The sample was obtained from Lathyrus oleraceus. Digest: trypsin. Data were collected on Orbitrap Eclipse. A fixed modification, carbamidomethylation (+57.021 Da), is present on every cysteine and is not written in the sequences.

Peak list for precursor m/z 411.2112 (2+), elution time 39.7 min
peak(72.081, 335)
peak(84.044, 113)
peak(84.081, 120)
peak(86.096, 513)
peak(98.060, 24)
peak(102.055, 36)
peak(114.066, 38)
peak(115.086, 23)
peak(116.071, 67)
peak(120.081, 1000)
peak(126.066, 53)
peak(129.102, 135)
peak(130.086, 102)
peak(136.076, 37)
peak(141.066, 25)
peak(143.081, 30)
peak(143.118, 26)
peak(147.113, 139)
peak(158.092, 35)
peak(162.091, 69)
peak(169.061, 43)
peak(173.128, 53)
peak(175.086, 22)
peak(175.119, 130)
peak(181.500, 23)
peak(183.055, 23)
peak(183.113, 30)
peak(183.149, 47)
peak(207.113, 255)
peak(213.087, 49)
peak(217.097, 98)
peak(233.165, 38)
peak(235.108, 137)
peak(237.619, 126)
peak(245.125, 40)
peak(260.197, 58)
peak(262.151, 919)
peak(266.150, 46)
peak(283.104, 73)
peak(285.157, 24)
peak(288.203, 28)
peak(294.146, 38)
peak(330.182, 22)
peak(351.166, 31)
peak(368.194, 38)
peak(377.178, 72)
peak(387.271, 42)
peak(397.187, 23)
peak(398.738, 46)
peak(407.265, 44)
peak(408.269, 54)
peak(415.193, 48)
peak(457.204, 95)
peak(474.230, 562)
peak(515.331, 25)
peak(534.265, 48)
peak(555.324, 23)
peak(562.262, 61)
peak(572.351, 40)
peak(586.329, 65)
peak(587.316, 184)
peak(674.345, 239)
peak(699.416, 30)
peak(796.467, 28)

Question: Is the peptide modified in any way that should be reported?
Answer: Yes, the peptide is modified: deamidation on N5.

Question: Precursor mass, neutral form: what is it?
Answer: Evaluating 2 × (m/z − 1.00728) gives 820.408 Da.

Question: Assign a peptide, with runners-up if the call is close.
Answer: FSLPN[+0.9840]SR [very high, 99%]

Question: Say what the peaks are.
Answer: imm. L/I 86.096, imm. F 120.081, y1-NH3 158.092, y1 175.119, a2 207.113, PN[+0.9840] internal 213.087, b2-H2O 217.097, b2 235.108, y4++ 237.619, y2-NH3 245.125, y2 262.151, y5-H2O++ 285.157, b3-H2O 330.182, y3 377.178, y4-NH3 457.204, y4 474.230, y5 587.316, y6 674.345

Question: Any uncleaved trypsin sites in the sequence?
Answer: Count: 0.

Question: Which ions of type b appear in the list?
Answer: b2.